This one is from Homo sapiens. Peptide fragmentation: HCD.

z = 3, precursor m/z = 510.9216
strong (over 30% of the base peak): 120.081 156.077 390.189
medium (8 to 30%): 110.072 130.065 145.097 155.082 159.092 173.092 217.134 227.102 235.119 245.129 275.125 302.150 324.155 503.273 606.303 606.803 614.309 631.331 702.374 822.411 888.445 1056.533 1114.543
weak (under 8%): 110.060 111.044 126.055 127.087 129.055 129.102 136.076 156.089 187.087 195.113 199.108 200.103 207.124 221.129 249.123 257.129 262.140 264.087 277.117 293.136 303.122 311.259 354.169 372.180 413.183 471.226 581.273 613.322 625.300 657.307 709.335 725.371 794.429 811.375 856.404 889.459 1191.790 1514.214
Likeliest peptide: ATFPPEWAQLPHH
Match probability: 0.99
Formula: C73H99N19O18
Error: +0.9 ppm
Explained intensity: 83%
Protein: Gamma-glutamylaminecyclotransferase (GGACT, Q9BVM4)
Residues: 122-134
Neutral mass: 1529.743 Da
Interpreted peaks: [(120.08, "imm. F"), (390.19, "y3"), (156.08, "y1"), (145.10, "a2"), (235.12, "int(PH)"), (173.09, "b2"), (302.15, "b3-H2O"), (217.13, "int(FP-CO)"), (1114.54, "y9"), (110.07, "imm. H"), (606.80, "y10++ M+1"), (245.13, "int(FP)"), (606.30, "y10++"), (503.27, "y4"), (159.09, "imm. W"), (324.16, "int(PPE)"), (275.13, "y2-H2O"), (227.10, "int(PE)"), (888.45, "y7"), (614.31, "y5-NH3"), (702.37, "y6"), (631.33, "y5"), (155.08, "b2-H2O"), (293.14, "y2"), (249.12, "int(TF)"), (581.27, "int(PPEWA)"), (221.13, "int(TF-CO)"), (709.34, "int(PPEWAQ)"), (471.23, "int(FPPE)"), (625.30, "b6-H2O"), (372.18, "y3-H2O"), (413.18, "int(PEW)"), (200.10, "int(AQ)"), (199.11, "int(PE-CO)"), (195.11, "int(PP)"), (207.12, "int(PH-CO)"), (811.38, "b7-H2O")]